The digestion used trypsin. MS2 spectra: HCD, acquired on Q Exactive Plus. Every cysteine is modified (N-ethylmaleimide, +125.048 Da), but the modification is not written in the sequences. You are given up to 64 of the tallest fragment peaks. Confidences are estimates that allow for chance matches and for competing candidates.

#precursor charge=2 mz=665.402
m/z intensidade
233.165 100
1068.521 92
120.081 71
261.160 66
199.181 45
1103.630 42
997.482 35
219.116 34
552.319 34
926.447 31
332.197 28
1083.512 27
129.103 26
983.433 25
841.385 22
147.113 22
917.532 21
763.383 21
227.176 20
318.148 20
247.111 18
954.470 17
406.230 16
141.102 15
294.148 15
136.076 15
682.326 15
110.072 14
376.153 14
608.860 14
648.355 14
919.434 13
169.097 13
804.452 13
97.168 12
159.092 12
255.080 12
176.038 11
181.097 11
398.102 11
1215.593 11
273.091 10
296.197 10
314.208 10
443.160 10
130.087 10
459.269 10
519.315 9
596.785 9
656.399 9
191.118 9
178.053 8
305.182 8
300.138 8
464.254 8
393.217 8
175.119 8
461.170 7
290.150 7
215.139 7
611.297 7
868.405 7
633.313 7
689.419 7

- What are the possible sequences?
  1. LLSVLDKSVLDK (0.99)

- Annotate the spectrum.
  129.103 -> y1-H2O+ | 130.087 -> y1-NH3+ | 147.113 -> y1+ | 199.181 -> a2+ | 227.176 -> b2+ | 296.197 -> b3-H2O+ | 314.208 -> b3+ | 459.269 -> y8++ | 552.319 -> y10++ | 608.860 -> y11++ | 656.399 -> precursor-H2O++ | 689.419 -> y6+ | 804.452 -> y7+ | 917.532 -> y8+ | 1103.630 -> y10+
Probably mixed in: IFAAYDELTSAK [z=2] - 261.160 -> b2+ | 305.182 -> y3+ | 332.197 -> b3+ | 406.230 -> y4+ | 519.315 -> y5+ | 648.355 -> y6+ | 763.383 -> y7+ | 926.447 -> y8+ | 997.482 -> y9+ | 1068.521 -> y10+ | 1215.593 -> y11+